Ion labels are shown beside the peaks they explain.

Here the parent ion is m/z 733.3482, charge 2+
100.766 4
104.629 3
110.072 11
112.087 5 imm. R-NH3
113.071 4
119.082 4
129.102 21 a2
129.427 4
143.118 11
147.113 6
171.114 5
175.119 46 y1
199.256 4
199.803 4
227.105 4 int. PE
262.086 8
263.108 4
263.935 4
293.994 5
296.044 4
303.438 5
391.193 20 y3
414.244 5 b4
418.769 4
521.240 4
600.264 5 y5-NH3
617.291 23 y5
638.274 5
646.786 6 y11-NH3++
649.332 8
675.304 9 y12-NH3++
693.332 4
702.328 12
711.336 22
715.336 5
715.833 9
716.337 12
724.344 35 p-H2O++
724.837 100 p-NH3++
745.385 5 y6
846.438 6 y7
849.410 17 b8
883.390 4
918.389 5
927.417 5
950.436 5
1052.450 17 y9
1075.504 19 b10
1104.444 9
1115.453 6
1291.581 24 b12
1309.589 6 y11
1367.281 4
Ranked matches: {"VGTRCCTKPESER": "99%"}
Modifications: none; Calculated mass: 1464.6813 Da; Precursor error: +0.4 ppm; Cleavages seen: 7 of 12; Source protein: Albumin (ALB, P02769); Order taken from the database: V1-G2, T3-R4, P9-E10, S11-E12

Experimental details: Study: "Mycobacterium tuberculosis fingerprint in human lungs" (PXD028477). The study covers Homo sapiens and Mycobacterium tuberculosis H37Rv. Proof-of-concept study testing whether pulmonary tuberculosis can be diagnosed from exhaled breath condensate (EBC) by detecting Mycobacterium tuberculosis lipids, lipoarabinomannan and proteins. Label-free proteomics compared individual EBCs from smear-positive adult TB patients and culture- or smear-positive children with healthy adults, healthy children and adults with bacterial pneumonia, and followed some children during anti-TB treatment. Recorded for this sample: material: exhaled breath condensate; extract: total protein, trypsin digest. Proteins were cut into peptides with trypsin. MS used: Q Exactive HF-X.